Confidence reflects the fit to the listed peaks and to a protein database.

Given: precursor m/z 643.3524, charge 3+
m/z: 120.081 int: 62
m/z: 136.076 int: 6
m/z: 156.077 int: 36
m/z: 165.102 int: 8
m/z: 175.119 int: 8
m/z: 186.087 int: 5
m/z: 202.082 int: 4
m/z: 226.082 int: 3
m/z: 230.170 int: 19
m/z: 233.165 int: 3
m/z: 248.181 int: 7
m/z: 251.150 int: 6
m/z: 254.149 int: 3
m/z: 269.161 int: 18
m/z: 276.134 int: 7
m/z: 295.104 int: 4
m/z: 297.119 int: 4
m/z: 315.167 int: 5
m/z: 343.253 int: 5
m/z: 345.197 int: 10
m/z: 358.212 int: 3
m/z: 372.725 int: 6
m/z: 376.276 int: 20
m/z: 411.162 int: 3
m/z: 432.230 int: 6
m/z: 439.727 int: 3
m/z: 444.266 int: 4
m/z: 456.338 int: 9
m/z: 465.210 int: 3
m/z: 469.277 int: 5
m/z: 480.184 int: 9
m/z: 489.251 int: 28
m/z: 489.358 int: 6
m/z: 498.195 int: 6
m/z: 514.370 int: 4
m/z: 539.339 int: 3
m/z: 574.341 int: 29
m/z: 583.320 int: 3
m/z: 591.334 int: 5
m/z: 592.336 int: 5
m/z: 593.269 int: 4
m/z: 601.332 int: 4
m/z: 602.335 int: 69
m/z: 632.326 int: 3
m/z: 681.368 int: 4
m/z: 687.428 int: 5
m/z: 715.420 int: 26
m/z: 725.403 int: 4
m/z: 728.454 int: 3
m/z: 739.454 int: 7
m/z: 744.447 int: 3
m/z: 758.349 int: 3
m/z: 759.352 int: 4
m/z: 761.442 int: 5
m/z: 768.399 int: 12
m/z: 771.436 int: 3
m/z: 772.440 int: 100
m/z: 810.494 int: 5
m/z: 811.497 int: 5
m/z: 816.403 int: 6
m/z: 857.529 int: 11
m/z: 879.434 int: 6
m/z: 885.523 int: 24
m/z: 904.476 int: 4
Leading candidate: (tmt)-DSGLLGLFQGQNSLLH, probability 99%
PTMs: a TMT 6/10/11-plex tag on the N-terminus
Formula: C83[13C]4H139N22[15N]O26
Intensity explained: 71%
Backbone bonds with an ion: 12 of 15
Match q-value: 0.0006
Species: Homo sapiens
Neutral mass: 1927.035 Da
Termini: one end was not made by the enzyme
Order not fixed by the main ion series: F8-Q9, G10-Q11, S13-L14
Ions assigned: [(156.08, "y1"), (269.16, "y2"), (469.28, "y4"), (583.32, "y5"), (768.40, "y7"), (345.20, "b1"), (432.23, "b2"), (489.25, "b3"), (602.34, "b4"), (715.42, "b5"), (772.44, "b6"), (885.52, "b7"), (251.15, "y2-H2O"), (879.43, "y8-NH3"), (439.73, "y8-H2O++"), (574.34, "a4"), (687.43, "a5"), (744.45, "a6"), (857.53, "a7"), (186.09, "int(QG)"), (202.08, "int(NS)"), (276.13, "int(FQ)"), (315.17, "int(NSL)"), (120.08, "F immonium"), (230.17, "whole tag")]

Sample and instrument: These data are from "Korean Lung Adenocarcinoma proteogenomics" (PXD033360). Taxon: Homo sapiens. Sample conditions: material: lung tissue; clinical group: never-smoker lung adenocarcinoma without EGFR or ALK alteration; extract: tryptic peptides, high-pH reversed-phase fraction, global proteome; fraction: 10. For digestion, trypsin was used. Recorded with HCD fragmentation (instrument: Q Exactive).